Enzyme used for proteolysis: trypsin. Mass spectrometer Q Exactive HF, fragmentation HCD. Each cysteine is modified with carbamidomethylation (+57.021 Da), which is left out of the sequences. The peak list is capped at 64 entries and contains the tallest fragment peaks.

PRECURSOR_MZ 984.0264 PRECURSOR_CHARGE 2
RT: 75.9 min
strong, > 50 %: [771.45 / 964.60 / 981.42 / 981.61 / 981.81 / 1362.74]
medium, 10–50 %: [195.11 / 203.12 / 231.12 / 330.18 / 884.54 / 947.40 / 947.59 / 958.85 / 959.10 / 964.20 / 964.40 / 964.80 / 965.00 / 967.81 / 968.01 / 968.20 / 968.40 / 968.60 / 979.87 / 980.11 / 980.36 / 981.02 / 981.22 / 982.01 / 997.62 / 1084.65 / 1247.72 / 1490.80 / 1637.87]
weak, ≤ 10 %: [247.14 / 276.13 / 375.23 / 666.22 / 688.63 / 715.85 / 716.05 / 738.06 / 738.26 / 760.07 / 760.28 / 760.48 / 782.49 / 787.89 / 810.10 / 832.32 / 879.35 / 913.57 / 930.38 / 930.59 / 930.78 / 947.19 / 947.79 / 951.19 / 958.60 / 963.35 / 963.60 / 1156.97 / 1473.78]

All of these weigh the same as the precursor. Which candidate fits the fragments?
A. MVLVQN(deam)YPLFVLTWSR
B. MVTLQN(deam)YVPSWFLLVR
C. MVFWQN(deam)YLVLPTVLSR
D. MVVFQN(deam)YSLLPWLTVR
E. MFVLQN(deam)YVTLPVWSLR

Candidate D. Series b and y, matched ions: 1 for A, 1 for B, 2 for C, 11 for D and 1 for E.

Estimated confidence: confident
Annotation: 375.23 [y3], 771.45 [y6], 884.54 [y7], 997.62 [y8], 1084.65 [y9], 1247.72 [y10], 1362.74 [y11], 1490.80 [y12], 1637.87 [y13], 231.12 [b2], 330.18 [b3], 1473.78 [y12-NH3], 203.12 [a2]